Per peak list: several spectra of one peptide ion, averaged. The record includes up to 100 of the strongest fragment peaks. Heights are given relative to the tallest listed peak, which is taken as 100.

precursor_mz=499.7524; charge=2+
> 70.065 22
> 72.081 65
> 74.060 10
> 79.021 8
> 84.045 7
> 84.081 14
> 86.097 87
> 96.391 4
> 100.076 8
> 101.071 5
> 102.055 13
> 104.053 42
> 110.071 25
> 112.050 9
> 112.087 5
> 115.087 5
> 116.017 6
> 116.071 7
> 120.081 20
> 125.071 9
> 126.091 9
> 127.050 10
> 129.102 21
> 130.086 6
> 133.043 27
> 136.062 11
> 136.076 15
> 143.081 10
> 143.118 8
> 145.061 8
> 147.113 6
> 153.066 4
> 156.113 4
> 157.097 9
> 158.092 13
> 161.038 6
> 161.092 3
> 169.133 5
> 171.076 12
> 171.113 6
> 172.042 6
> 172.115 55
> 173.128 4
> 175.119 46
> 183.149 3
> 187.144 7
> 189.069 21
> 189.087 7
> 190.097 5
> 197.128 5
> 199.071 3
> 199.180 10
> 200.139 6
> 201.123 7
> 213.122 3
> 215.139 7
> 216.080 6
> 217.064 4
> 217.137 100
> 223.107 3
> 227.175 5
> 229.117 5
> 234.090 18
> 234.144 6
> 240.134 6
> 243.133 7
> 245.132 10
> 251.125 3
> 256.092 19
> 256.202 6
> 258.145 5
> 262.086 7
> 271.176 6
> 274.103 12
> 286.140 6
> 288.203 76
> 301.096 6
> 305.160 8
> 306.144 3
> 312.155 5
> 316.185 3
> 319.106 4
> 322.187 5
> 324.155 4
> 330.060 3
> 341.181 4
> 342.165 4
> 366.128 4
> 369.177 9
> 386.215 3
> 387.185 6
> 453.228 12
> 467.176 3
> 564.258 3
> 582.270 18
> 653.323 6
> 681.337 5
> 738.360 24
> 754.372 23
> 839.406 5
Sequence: MITSYDIR
Confidence: secure, 99%
Competing matches: n/a
Monoisotopic mass: 997.4903 Da
Bond coverage: 4 of 7
Order not fixed by the main ion series: M1-I2, S4-D6
Identified fragments:
- imm T, 74.060
- imm L/I, 86.097
- imm M, 104.053
- imm R-NH3, 112.087
- imm Y, 136.076
- y1-NH3, 158.092
- y1, 175.119
- a2, 217.137
- b2, 245.132
- y2-NH3, 271.176
- y2, 288.203
- int SYD, 366.128
- y6-NH3++, 369.177
- int TSYD, 467.176
- y5, 653.323
- y6, 754.372

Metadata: The sample analysed here came from Escherichia coli. Peptide fragmentation: HCD.